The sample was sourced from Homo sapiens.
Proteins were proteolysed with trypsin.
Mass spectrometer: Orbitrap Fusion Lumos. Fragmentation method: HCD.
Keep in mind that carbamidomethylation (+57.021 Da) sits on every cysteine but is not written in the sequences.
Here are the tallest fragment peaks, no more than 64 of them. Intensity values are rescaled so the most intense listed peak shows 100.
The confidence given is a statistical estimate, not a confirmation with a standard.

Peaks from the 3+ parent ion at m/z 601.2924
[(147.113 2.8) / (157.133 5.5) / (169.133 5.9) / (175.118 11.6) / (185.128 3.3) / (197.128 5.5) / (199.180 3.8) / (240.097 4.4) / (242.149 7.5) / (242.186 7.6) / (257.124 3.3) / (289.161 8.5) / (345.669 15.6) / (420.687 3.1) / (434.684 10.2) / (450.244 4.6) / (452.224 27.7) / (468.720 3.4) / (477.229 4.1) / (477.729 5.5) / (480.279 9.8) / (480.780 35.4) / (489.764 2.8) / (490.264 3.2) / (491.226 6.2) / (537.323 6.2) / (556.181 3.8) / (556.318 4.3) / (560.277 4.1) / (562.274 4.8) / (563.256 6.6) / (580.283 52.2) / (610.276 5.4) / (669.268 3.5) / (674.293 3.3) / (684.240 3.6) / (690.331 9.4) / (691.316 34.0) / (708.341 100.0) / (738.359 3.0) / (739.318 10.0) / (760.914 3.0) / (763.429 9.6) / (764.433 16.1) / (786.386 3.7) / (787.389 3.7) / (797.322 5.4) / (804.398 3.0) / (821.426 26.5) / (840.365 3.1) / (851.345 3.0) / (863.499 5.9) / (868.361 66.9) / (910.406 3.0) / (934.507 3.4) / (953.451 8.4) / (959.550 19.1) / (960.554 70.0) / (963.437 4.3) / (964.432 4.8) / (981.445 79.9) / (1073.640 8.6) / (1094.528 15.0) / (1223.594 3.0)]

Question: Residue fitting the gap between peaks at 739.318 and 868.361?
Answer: The residue mass of glutamate (E) is 129.043, which matches the gap of 129.043.

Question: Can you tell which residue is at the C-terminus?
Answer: Arginine [R].

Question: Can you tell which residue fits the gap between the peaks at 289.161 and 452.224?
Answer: That is a gap of 163.063, so it matches tyrosine (Y) (residue mass 163.063).

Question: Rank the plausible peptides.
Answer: ALQHCEELIQQYNR, probability 0.99

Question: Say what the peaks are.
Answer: 708.341 -> y5, 981.445 -> b8, 868.361 -> b7, 580.283 -> y4, 691.316 -> y5-NH3, 452.224 -> y3, 821.426 -> y6, 1094.528 -> b9, 175.118 -> y1, 434.684 -> b7++, 739.318 -> b6, 289.161 -> y2, 953.451 -> a8, 242.149 -> internal LQ, 563.256 -> y4-NH3, 491.226 -> b8++, 157.133 -> a2, 610.276 -> b5, 964.432 -> b8-H2O M+1, 562.274 -> y4-H2O, 450.244 -> b4, 963.437 -> b8-H2O, 556.181 -> internal HCEE, 934.507 -> y7, 185.128 -> b2, 257.124 -> internal QQ, 840.365 -> a7, 804.398 -> y6-NH3

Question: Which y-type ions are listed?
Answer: y1, y2, y3, y4, y5, y6 and y7.

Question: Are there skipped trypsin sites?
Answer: Count: 0.

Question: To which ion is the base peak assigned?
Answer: Peak at m/z 708.341, assigned y5: the last 5 residues (QQYNR), charge 1+.